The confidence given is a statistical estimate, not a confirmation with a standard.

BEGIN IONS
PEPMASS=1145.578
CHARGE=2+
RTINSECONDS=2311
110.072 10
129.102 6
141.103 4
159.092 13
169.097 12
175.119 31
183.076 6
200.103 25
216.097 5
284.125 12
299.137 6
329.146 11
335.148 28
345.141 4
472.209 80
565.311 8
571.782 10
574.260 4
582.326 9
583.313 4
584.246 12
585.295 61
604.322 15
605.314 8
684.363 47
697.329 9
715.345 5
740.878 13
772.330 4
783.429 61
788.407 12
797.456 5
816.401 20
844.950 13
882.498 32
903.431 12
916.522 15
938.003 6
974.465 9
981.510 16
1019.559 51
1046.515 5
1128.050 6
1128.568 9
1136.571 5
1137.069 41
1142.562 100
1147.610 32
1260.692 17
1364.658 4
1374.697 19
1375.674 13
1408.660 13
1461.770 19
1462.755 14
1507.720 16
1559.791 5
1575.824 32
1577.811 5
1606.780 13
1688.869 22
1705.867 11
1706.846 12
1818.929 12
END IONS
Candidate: AQESWLNSNLQHVVVIHC[+57.0215]R (0.99)
Stretches of unproven order: A1-Q2, S8-N9
Peak annotations:
- 175.119: y1
- 335.148: y2
- 472.209: y3
- 585.295: y4
- 684.363: y5
- 783.429: y6
- 882.498: y7
- 1019.559: y8
- 1147.610: y9
- 1260.692: y10
- 1461.770: y12
- 1575.824: y13
- 788.407: y13²⁺
- 1688.869: y14
- 844.950: y14²⁺
- 938.003: y15²⁺
- 981.510: y16²⁺
- 200.103: b2
- 329.146: b3
- 715.345: b6
- 1408.660: b12
- 1507.720: b13
- 1606.780: b14
- 1705.867: b15
- 1818.929: b16
- 183.076: b2-NH3
- 584.246: b5-H2O
- 697.329: b6-H2O
- 1136.571: precursor-H2O²⁺
- 1137.069: precursor-NH3²⁺
- 345.141: QES internal
- 110.072: imm H
- 159.092: imm W

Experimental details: Taxon: Homo sapiens. Sample conditions: run type: fraction series; strain: MHCC97H; material: cells; health: hepatocellular carcinoma; method: Q Exactive, data-dependent LC-MS/MS. Fragment ions were generated by HCD.